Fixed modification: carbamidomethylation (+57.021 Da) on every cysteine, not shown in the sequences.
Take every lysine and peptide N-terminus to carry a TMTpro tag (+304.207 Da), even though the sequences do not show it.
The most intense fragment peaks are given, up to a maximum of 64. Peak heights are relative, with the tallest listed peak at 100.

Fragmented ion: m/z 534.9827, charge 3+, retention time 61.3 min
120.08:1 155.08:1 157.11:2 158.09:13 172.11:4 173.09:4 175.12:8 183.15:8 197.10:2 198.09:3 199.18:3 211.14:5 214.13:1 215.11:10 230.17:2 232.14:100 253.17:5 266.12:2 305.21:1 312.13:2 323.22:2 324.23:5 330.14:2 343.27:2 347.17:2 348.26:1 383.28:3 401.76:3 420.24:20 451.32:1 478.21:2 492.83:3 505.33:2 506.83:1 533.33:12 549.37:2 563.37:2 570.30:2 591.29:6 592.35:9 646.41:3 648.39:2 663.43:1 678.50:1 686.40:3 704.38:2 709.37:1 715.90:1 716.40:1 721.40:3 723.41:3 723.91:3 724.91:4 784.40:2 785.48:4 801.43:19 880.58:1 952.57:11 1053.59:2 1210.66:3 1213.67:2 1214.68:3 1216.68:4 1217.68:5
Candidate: DILRPILMDGR
Confidence in the match: 99%
Modifications: only the fixed ones; Molecular formula: C64[13C]7H124N18[15N]2O19S; Calculated monoisotopic mass: 1601.9248 Da; Mass error: +0.9 ppm; Explained intensity: 73%; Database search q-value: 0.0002; From protein: von Willebrand factor A domain-containing protein 5A (Vwa5al1, D4A1U8); Protein positions: 724-734; Precursor neutral mass: 1601.926 Da
Peak identities:
157.11,y1-H2O+
158.09,y1-NH3+
175.12,y1+
183.15,internal PI-CO
211.14,internal PI
214.13,y2-H2O+
215.11,y2-NH3+
232.14,y2+
305.21,intact tag
324.23,internal PIL
330.14,y3-NH3+
347.17,y3+
383.28,internal ILR
401.76,b4++
420.24,b1+
478.21,y4+
505.33,a2+
506.83,b6++
533.33,b2+
563.37,b7++
570.30,internal PILMD
591.29,y5+
592.35,y10++
646.41,b3+
686.40,b9++
704.38,y6+
784.40,y7-NH3+
785.48,b4-NH3+
801.43,y7+
1053.59,y9-NH3+

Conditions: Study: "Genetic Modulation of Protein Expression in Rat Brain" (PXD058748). The sample originates from Rattus norvegicus. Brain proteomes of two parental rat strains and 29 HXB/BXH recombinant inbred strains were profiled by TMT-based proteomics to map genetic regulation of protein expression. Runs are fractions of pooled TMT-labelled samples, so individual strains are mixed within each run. Enzymatic digestion was performed using trypsin. MS instrument: Orbitrap Fusion | fragmentation: HCD.